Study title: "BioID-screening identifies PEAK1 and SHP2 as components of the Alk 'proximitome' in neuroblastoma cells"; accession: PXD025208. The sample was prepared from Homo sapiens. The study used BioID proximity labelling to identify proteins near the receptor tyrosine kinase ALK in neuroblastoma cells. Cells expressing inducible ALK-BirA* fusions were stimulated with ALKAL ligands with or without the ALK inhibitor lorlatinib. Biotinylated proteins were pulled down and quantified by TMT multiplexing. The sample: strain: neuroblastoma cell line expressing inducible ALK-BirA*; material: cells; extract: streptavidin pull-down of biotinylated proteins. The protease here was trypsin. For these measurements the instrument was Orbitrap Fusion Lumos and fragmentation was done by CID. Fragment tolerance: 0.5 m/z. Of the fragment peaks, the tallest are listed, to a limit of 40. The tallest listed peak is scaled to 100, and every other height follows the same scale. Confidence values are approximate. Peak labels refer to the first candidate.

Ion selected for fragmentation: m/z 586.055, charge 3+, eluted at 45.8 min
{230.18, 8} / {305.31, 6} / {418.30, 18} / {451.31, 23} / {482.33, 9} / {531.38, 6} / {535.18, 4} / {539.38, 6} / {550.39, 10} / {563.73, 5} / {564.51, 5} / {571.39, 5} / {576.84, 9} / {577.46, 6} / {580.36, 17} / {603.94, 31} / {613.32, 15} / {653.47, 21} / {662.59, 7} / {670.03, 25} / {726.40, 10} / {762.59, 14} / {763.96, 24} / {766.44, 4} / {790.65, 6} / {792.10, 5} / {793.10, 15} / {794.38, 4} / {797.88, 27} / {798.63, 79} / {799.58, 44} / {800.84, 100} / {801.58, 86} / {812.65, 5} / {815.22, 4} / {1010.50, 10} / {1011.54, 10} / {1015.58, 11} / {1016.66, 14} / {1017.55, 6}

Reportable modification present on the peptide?
Yes. What should be reported: a TMTpro tag on the N-terminus, a TMTpro tag on K3 and a TMTpro tag on K7.

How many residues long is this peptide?
Its length is 7 residues.

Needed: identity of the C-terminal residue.
Residue: lysine (K).

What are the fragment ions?
603.94 = b5²⁺, 670.03 = y6²⁺, 451.31 = y1, 653.47 = b6²⁺, 418.30 = b1, 580.36 = precursor-H2O³⁺, 613.32 = y5²⁺, 550.39 = y2, 482.33 = b3²⁺, 531.38 = b2, 539.38 = b4²⁺

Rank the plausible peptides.
(+304.21)-IIK(+304.21)NEVK(+304.21) [98%]